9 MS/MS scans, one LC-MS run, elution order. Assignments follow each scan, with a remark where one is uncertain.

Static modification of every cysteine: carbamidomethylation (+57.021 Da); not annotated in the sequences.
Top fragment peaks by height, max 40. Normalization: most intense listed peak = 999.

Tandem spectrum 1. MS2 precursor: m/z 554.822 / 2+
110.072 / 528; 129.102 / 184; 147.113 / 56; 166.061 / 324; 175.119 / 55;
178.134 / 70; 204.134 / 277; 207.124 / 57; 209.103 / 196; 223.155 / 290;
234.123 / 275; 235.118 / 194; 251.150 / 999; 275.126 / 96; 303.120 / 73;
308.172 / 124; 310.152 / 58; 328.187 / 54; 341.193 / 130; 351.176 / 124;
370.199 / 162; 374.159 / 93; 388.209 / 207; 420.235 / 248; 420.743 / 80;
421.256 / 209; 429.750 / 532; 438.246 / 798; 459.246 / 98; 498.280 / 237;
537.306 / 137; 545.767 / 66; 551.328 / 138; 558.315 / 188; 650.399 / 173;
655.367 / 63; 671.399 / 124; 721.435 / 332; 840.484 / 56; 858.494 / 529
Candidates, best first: not identified
Observed mass: 1107.629 Da

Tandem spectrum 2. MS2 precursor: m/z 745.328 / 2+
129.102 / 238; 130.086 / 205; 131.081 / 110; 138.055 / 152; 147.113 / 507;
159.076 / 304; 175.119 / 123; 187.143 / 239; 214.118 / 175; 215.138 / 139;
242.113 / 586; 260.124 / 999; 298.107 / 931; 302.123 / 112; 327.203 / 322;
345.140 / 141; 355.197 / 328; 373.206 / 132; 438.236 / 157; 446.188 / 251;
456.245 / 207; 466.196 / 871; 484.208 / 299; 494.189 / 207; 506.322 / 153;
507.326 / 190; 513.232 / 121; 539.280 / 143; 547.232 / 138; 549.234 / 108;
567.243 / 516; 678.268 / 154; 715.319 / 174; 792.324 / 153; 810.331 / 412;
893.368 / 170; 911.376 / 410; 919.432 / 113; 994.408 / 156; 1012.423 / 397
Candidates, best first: no reliable match
Observed mass: 1488.641 Da

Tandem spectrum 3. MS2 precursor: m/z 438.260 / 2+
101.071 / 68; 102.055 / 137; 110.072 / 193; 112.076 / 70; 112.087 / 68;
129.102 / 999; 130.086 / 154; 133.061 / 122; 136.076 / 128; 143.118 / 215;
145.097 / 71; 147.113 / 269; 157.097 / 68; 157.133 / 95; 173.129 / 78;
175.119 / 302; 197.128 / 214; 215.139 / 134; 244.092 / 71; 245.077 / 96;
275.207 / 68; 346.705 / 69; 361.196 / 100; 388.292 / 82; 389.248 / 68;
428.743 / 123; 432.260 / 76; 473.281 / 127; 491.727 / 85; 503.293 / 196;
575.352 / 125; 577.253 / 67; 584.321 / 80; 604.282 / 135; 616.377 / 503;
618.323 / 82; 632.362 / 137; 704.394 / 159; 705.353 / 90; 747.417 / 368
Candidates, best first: {"KMLAAVSR": 0.95}
Backbone bonds with an ion: 5 of 7
Taxon: Mus musculus
Observed mass: 874.505 Da
Residues the ladder does not order: A5-S7
Matched peaks: imm. R-NH3 (112.087), y1+ (175.119), y4+ (432.260), y5+ (503.293), y6+ (616.377), y7+ (747.417)

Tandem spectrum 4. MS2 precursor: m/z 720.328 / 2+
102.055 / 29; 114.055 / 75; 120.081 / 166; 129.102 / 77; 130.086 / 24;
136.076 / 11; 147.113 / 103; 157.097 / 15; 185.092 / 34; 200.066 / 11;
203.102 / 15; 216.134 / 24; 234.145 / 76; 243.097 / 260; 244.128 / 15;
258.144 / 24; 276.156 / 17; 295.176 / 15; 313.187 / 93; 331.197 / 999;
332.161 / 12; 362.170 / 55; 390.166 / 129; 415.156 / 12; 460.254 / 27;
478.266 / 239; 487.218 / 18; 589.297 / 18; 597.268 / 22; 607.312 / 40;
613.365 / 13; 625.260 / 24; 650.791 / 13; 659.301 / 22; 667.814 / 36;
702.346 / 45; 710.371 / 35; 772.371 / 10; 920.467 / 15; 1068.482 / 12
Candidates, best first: unassigned
Observed mass: 1438.641 Da

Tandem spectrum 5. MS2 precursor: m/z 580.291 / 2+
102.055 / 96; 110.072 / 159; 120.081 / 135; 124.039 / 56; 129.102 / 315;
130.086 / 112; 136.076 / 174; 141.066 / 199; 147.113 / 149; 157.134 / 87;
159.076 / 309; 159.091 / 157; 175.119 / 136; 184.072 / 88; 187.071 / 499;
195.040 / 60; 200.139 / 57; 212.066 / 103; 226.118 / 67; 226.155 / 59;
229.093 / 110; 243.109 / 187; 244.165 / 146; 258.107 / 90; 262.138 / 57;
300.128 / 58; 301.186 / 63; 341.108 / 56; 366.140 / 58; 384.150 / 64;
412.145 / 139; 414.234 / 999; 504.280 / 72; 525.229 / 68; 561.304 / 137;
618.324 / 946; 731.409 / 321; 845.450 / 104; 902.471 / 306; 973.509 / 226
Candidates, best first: unidentified
Observed mass: 1158.567 Da

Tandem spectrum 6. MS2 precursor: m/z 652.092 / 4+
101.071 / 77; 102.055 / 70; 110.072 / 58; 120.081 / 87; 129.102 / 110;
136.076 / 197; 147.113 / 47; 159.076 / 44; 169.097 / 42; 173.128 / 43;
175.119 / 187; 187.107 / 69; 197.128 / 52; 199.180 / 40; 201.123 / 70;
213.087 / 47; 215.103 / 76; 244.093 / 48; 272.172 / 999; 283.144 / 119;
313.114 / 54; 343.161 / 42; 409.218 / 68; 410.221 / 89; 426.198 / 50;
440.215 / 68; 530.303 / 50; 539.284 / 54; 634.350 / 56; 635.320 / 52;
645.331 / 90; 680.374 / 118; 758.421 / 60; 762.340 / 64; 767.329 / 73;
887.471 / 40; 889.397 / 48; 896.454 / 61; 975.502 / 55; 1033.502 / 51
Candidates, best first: unidentified
Observed mass: 2604.339 Da

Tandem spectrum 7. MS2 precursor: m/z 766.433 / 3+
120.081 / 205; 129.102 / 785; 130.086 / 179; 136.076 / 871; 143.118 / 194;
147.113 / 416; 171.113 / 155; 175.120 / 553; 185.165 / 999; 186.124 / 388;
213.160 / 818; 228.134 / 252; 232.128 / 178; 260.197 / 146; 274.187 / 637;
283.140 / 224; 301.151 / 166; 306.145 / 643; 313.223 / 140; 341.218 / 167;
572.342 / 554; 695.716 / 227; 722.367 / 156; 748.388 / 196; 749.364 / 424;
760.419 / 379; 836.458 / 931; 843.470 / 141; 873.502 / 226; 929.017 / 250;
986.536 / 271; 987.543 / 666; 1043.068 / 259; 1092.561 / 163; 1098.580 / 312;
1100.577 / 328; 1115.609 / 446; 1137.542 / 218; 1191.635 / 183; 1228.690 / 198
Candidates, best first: unassigned
Observed mass: 2296.277 Da
Seems to contain ions of: AAYLQNLNSADLLK (2+), giving y1+ (147.113), y2+ (260.197), b3+ (306.145), y7+ (760.419), y8+ (873.502), y9+ (987.543), y10+ (1115.609), y11+ (1228.690)

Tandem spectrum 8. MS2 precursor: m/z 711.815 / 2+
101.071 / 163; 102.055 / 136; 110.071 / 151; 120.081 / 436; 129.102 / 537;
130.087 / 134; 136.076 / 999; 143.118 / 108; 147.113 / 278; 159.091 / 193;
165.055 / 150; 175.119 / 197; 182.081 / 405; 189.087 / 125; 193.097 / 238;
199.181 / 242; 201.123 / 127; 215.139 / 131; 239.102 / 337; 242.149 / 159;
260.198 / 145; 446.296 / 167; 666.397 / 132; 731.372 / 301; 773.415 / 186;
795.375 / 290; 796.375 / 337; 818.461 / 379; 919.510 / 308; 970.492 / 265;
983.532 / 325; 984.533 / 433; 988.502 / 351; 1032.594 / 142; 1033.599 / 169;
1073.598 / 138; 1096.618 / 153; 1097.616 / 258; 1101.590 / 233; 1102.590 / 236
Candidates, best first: none found
Observed mass: 1421.615 Da
Seems to contain ions of: STTLRVDQSILTGESVSVIK (3+), giving y1+ (147.113), b2+ (189.087), y2+ (260.198), y4+ (446.296), b7+ (773.415), y8+ (818.461), y9+ (919.510), b9+ (988.502), y10+ (1032.594), b10+ (1101.590)

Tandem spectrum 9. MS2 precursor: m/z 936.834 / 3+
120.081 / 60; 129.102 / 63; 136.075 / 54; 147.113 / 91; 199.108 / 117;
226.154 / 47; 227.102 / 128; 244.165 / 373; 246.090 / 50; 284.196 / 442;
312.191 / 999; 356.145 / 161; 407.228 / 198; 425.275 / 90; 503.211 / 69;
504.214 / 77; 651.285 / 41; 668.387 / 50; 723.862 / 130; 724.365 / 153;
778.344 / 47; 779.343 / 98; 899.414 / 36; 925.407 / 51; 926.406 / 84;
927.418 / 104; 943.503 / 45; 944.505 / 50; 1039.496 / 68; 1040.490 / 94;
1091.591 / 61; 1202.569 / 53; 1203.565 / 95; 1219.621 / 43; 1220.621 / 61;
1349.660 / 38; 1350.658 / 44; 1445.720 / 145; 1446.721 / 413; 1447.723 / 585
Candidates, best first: not identified
Observed mass: 2807.480 Da

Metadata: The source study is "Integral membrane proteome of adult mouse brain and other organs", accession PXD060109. Organism(s): Mus musculus. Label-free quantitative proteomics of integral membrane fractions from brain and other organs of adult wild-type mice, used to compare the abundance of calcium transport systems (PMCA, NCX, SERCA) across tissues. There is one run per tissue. Sample conditions: genotype: wild type; material: skeletal muscle; extract: integral membrane fraction (carbonate-extracted); time: adult. Proteins were proteolysed with trypsin.